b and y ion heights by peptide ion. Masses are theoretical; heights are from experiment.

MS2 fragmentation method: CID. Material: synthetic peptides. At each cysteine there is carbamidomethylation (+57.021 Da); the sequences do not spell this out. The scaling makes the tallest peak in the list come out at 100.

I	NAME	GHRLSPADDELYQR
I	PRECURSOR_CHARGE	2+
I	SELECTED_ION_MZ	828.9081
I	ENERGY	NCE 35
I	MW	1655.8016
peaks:
1482.697 (13) [b13+],
1354.639 (10) [b12+],
1306.627 (21) [y11+],
1193.543 (17) [y10+],
1191.575 (10) [b11+],
1106.511 (28) [y9+],
1078.491 (23) [b10+],
1009.458 (3) [y8+],
949.449 (86) [b9+],
938.421 (5) [y7+],
834.422 (60) [b8+],
823.394 (43) [y6+],
800.397 (8) [y13++],
741.852 (2) [b13++],
731.868 (15) [y12++],
719.395 (5) [b7+],
708.367 (100) [y5+],
677.823 (6) [b12++],
648.358 (2) [b6+],
596.291 (3) [b11++],
579.325 (39) [y4+],
553.759 (2) [y9++],
551.305 (7) [b5+],
539.749 (4) [b10++],
466.241 (4) [y3+],
464.273 (3) [b4+],
351.189 (7) [b3+],
303.178 (1) [y2+]

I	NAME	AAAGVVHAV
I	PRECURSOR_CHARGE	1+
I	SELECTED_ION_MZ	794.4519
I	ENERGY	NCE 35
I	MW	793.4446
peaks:
677.373 (100) [b8+],
652.378 (10) [y7+],
606.336 (59) [b7+],
581.341 (6) [y6+],
524.319 (1) [y5+],
469.277 (6) [b6+],
425.251 (11) [y4+],
370.208 (4) [b5+],
326.182 (22) [y3+]

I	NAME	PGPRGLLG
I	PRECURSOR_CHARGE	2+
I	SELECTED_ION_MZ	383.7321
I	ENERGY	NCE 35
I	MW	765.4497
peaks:
691.425 (6) [b7+],
669.404 (19) [y7+],
612.383 (21) [y6+],
578.341 (39) [b6+],
465.257 (1) [b5+],
408.235 (5) [b4+],
359.229 (1) [y4+],
346.216 (100) [b7++],
306.695 (4) [y6++],
289.674 (23) [b6++],
189.123 (12) [y2+],
155.081 (6) [b2+]

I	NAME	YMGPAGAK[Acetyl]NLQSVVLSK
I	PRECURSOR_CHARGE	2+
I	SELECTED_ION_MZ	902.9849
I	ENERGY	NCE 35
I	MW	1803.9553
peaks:
1658.857 (3) [b16+],
1571.825 (9) [b15+],
1510.859 (4) [y15+],
1458.741 (12) [b14+],
1453.837 (1) [y14+],
1359.673 (9) [b13+],
1356.785 (2) [y13+],
1285.747 (32) [y12+],
1260.604 (3) [b12+],
1228.726 (11) [y11+],
1173.572 (7) [b11+],
1157.689 (28) [y10+],
1045.514 (5) [b10+],
987.583 (29) [y9+],
932.429 (2) [b9+],
873.540 (10) [y8+],
829.932 (3) [b16++],
821.453 (7) [y16++],
818.387 (11) [b8+],
786.416 (1) [b15++],
760.456 (12) [y7+],
755.933 (100) [y15++],
729.874 (5) [b14++],
727.422 (38) [y14++],
680.340 (1) [b13++],
678.896 (2) [y13++],
648.281 (6) [b7+],
643.377 (2) [y12++],
632.398 (16) [y6+],
614.867 (1) [y11++],
587.290 (1) [b11++],
577.244 (4) [b6+],
545.366 (4) [y5+],
520.222 (5) [b5+],
446.297 (14) [y4+],
347.229 (11) [y3+]

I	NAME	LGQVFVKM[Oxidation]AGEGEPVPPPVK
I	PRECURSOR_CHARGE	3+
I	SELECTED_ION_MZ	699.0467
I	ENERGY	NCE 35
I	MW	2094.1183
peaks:
1362.672 (10) [b13+],
1176.626 (2) [y12+],
1048.567 (1) [y10+],
1047.566 (2) [b10+],
990.544 (2) [b9+],
975.014 (5) [b19++],
919.507 (7) [b8+],
898.984 (3) [y17++],
862.503 (2) [y8+],
849.450 (5) [y16++],
828.427 (2) [b16++],
779.900 (20) [b15++],
775.916 (1) [y15++],
733.461 (60) [y7+],
730.366 (2) [b14++],
726.382 (2) [y14++],
681.840 (100) [b13++],
644.377 (6) [b6+],
636.408 (2) [y6+],
617.318 (5) [b12++],
588.808 (11) [b11++],
545.308 (2) [b5+],
537.340 (27) [y5+],
495.776 (1) [b9++],
440.287 (2) [y4+],
398.240 (3) [b4+],
367.234 (26) [y7++],
343.234 (1) [y3+],
299.171 (2) [b3+],
269.173 (2) [y5++]

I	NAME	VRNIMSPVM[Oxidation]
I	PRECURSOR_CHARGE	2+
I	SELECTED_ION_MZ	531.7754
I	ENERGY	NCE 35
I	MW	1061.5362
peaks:
897.497 (55) [b8+],
807.374 (5) [y7+],
798.429 (2) [b7+],
701.376 (100) [b6+],
614.344 (88) [b5+],
580.247 (10) [y5+],
483.304 (14) [b4+],
449.206 (94) [y4+],
399.718 (2) [b7++],
362.174 (89) [y3+],
265.122 (4) [y2+],
256.177 (3) [b2+],
166.053 (19) [y1+]

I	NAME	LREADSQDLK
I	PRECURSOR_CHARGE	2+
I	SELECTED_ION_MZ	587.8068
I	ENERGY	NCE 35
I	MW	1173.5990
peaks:
1028.501 (23) [b9+],
915.417 (100) [b8+],
905.421 (5) [y8+],
800.390 (6) [b7+],
776.378 (2) [y7+],
705.341 (1) [y6+],
672.331 (2) [b6+],
514.754 (4) [b9++],
470.272 (3) [b4+],
458.212 (5) [b8++],
399.235 (3) [b3+],
375.224 (4) [y3+],
270.192 (3) [b2+],
260.197 (32) [y2+]

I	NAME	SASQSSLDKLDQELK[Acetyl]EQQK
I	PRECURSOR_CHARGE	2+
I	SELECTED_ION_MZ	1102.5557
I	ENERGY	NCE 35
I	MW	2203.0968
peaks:
1929.940 (15) [b17+],
1830.944 (7) [y15+],
1801.881 (28) [b16+],
1743.912 (8) [y14+],
1672.839 (30) [b15+],
1656.880 (8) [y13+],
1543.796 (37) [y12+],
1502.733 (36) [b14+],
1428.769 (64) [y11+],
1389.649 (22) [b13+],
1300.674 (58) [y10+],
1260.607 (24) [b12+],
1187.590 (65) [y9+],
1132.548 (100) [b11+],
1072.563 (86) [y8+],
1059.040 (7) [y18++],
1029.503 (16) [b18++],
1023.521 (33) [y17++],
1017.521 (48) [b10+],
980.005 (6) [y16++],
965.474 (5) [b17++],
944.505 (29) [y7+],
915.976 (8) [y15++],
904.437 (2) [b9+],
901.444 (4) [b16++],
872.460 (5) [y14++],
836.923 (3) [b15++],
828.944 (6) [y13++],
815.462 (29) [y6+],
776.342 (9) [b8+],
772.402 (2) [y12++],
714.888 (10) [y11++],
702.378 (31) [y5+],
695.328 (4) [b13++],
661.315 (2) [b7+],
650.841 (2) [y10++],
566.778 (1) [b11++],
548.231 (2) [b6+],
532.273 (29) [y4+],
403.230 (5) [y3+],
374.167 (2) [b4+]

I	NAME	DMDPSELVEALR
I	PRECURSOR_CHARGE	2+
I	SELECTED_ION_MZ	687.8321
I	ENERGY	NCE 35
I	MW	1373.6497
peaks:
1200.545 (15) [b11+],
1128.589 (41) [y10+],
1087.461 (10) [b10+],
1016.424 (12) [b9+],
1013.563 (100) [y9+],
916.510 (6) [y8+],
887.382 (35) [b8+],
829.478 (7) [y7+],
788.313 (21) [b7+],
700.435 (25) [y6+],
675.229 (14) [b6+],
630.319 (4) [y11++],
587.351 (30) [y5+],
564.798 (48) [y10++],
546.186 (3) [b5+],
507.285 (79) [y9++],
488.283 (40) [y4+],
459.154 (2) [b4+],
362.102 (32) [b3+],
359.240 (13) [y3+],
288.203 (7) [y2+],
247.075 (11) [b2+]

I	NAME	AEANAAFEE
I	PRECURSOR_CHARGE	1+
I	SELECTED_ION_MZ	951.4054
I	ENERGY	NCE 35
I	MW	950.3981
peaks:
880.368 (3) [y8+],
804.352 (100) [b8+],
751.326 (24) [y7+],
680.289 (18) [y6+],
675.310 (69) [b7+],
566.246 (9) [y5+],
528.241 (31) [b6+],
495.209 (5) [y4+],
457.204 (14) [b5+],
424.171 (5) [y3+],
386.167 (3) [b4+],
277.103 (3) [y2+]

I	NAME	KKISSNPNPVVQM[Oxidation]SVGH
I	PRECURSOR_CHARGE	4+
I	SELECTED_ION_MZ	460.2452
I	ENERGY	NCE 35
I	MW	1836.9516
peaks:
773.361 (16) [y7+],
755.441 (3) [b7+],
720.387 (2) [b13++],
674.293 (16) [y6+],
658.388 (4) [b6+],
647.814 (2) [y12++],
646.870 (10) [b12++],
582.840 (18) [b11++],
561.635 (1) [b16+++],
546.234 (17) [y5+],
533.306 (100) [b10++],
509.605 (2) [b14+++],
485.245 (5) [y9++],
483.772 (27) [b9++],
480.594 (30) [b13+++],
435.246 (25) [b8++],
431.582 (2) [b12+++],
399.199 (13) [y4+],
388.896 (30) [b11+++],
387.184 (12) [y7++],
378.224 (2) [b7++],
370.281 (2) [b3+],
355.873 (23) [b10+++],
337.650 (13) [y6++],
329.698 (1) [b6++],
322.850 (2) [b9+++],
312.167 (3) [y3+],
290.500 (1) [b8+++],
273.621 (2) [y5++],
213.098 (2) [y2+]